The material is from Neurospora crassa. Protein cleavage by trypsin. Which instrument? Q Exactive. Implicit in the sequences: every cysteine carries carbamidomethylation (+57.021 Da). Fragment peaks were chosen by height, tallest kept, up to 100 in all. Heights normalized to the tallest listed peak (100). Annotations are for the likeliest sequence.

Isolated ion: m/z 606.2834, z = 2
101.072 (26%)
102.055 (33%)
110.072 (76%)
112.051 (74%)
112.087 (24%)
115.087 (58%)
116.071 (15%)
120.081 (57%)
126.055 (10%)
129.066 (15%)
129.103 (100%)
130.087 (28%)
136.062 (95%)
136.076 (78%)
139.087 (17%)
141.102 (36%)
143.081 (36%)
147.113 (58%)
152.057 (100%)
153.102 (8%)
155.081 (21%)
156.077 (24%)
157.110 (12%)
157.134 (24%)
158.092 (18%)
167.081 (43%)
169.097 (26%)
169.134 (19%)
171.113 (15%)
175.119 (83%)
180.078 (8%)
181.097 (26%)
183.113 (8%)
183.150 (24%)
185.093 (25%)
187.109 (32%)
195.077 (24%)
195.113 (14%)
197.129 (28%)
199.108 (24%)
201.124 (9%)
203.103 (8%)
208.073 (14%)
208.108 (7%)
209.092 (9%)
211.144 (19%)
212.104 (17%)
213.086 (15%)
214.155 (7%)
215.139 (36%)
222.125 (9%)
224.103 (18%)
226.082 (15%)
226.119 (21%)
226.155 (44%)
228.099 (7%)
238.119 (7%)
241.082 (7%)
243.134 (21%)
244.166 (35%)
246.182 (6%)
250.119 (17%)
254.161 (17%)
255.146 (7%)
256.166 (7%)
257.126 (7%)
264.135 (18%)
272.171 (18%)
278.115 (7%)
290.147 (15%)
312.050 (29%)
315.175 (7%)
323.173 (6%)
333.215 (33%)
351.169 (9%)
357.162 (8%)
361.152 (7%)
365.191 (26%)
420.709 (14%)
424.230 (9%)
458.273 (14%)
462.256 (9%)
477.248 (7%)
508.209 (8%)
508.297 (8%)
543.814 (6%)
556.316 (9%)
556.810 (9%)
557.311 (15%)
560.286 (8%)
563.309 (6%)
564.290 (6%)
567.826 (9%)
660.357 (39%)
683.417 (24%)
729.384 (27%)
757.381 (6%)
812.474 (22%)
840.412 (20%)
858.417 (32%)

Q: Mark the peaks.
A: 129.103 is y1-18, 147.113 is y1, 115.087 is a2, 660.357 is y6, 143.081 is b2, 333.215 is y3, 102.055 is E immonium, 858.417 is y8-98, 130.087 is y1-17, 729.384 is y7-98, 365.191 is y7-98^2+, 462.256 is y4, 256.166 is b3, 563.309 is y5, 246.182 is y2

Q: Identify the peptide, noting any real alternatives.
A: AALES(ph)PTESVK
Confidence in the match: 99%

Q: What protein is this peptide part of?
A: Uncharacterized protein (NCU02080, Q7SEY4), residues 43 to 53.